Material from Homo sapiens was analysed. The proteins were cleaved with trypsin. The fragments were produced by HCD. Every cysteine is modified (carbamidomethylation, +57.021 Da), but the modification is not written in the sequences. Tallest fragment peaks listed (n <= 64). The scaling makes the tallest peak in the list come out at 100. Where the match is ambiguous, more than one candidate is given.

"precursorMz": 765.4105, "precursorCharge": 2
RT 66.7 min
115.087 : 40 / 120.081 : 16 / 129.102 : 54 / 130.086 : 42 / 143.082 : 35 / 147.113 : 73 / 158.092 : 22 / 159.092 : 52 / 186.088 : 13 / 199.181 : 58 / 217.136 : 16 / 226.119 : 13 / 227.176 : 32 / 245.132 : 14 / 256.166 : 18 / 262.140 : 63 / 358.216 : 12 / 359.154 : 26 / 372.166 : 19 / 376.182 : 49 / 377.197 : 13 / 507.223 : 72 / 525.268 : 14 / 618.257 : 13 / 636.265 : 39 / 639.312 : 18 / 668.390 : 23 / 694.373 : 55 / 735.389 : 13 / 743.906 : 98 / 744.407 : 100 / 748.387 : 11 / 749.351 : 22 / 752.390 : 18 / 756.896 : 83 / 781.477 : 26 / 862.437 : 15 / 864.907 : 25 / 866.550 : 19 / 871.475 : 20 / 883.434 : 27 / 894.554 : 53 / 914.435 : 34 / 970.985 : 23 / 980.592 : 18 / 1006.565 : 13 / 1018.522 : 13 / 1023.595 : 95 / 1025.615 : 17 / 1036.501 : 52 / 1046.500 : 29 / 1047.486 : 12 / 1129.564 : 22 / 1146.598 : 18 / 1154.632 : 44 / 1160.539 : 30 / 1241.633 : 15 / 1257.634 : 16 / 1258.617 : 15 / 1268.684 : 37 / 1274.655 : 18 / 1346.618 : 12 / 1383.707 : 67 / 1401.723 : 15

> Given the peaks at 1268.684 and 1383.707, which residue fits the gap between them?
Gap of 115.023 observed, consistent with residue mass 115.027 for aspartate (D).

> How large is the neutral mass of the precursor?
1528.806 Da; that is (m/z − 1.00728) times 2.

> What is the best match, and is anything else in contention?
[Carbamyl]-VLQQRILEMNDK (prob. 0.99)

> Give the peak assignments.
| m/z | ion |
|---|---|
| 1023.60 | b_8 |
| 756.90 | prec-NH3++ |
| 147.11 | y_1 |
| 507.22 | y_4 |
| 1383.71 | b_11 |
| 262.14 | y_2 |
| 199.18 | int IL-CO |
| 694.37 | y_11++ |
| 129.10 | y_1-H2O |
| 894.55 | b_7 |
| 376.18 | y_3 |
| 1154.63 | b_9 |
| 130.09 | y_1-NH3 |
| 115.09 | a_1 |
| 636.27 | y_5 |
| 1268.68 | b_10 |
| 143.08 | b_1 |
| 227.18 | int IL |
| 359.15 | y_3-NH3 |
| 668.39 | b_5 |
| 1129.56 | y_9-NH3 |
| 749.35 | y_6 |
| 256.17 | b_2 |
| 1146.60 | y_9 |
| 1274.66 | y_10 |
| 1257.63 | y_10-NH3 |
| 862.44 | y_7 |
| 618.26 | y_5-H2O |
| 1006.57 | b_8-NH3 |

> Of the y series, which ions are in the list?
y1, y2, y3, y4, y5, y6, y7, y9, y10 and y11.

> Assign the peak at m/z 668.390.
The ion observed at m/z 668.390 is b_5. It represents the first 5 residues (VLQQR), charge 1+.

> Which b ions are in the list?
b1, b2, b5, b7, b8, b9, b10 and b11.